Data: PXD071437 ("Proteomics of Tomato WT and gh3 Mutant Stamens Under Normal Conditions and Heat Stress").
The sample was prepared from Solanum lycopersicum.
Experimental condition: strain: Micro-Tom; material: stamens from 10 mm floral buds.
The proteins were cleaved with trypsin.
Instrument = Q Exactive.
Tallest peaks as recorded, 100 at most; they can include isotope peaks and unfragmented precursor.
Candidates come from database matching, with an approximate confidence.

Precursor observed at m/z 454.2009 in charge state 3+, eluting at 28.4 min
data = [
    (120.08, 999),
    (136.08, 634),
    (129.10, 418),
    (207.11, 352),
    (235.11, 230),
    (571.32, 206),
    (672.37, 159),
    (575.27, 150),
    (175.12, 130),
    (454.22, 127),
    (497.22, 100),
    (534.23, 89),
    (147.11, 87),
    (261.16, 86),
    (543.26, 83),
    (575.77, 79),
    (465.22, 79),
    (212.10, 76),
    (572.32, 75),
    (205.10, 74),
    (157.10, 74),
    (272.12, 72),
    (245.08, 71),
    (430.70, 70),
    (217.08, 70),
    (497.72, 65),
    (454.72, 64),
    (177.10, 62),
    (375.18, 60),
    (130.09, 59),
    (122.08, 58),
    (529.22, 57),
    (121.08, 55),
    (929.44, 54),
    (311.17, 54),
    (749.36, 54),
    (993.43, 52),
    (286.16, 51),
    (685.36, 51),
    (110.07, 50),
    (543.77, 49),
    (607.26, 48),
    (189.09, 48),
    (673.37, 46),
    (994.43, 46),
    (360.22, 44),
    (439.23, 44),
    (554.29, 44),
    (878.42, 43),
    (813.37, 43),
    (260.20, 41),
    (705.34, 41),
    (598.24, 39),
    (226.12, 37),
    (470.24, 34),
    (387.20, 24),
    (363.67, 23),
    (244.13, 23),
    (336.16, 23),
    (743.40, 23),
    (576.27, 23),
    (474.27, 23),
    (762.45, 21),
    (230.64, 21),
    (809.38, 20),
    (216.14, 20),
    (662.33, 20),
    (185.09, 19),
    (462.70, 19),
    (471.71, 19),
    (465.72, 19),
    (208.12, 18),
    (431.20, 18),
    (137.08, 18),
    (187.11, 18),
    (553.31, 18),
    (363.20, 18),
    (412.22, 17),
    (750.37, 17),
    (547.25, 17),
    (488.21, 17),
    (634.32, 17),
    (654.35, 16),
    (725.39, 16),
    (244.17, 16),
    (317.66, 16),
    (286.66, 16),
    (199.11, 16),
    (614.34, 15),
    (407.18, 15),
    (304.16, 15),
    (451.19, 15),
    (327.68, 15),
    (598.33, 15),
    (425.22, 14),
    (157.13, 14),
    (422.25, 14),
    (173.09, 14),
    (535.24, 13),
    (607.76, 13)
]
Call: FGVDESKM(+15.99)M(+15.99)ER [99%]
Calculated mass: 1359.5799 Da
Matched intensity: 34%
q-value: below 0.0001
Organism: Solanum lycopersicum
Order taken from the database: none
Interpreted peaks: [(120.08, "F immonium"), (575.27, "y10-CH4SO++"), (175.12, "y1"), (534.23, "y4-CH4SO"), (575.77, "y10-CH4SO++ 13C"), (205.10, "b2"), (272.12, "internal GVD"), (177.10, "a2"), (375.18, "y6-CH4SO++"), (529.22, "b9++"), (121.08, "F immonium 13C"), (749.36, "y6-CH4SO"), (993.43, "y8-CH4SO"), (607.26, "y10++"), (994.43, "y8-CH4SO 13C"), (813.37, "y6"), (598.24, "y4"), (387.20, "y3-CH4SO"), (363.67, "y5++"), (576.27, "y10-CH4SO++ 13C2"), (662.33, "y5-CH4SO"), (462.70, "y7-H2O++"), (471.71, "y7++"), (750.37, "y6-CH4SO 13C"), (407.18, "y6++"), (304.16, "b3"), (451.19, "y3"), (535.24, "y4-CH4SO 13C"), (607.76, "y10++ 13C")]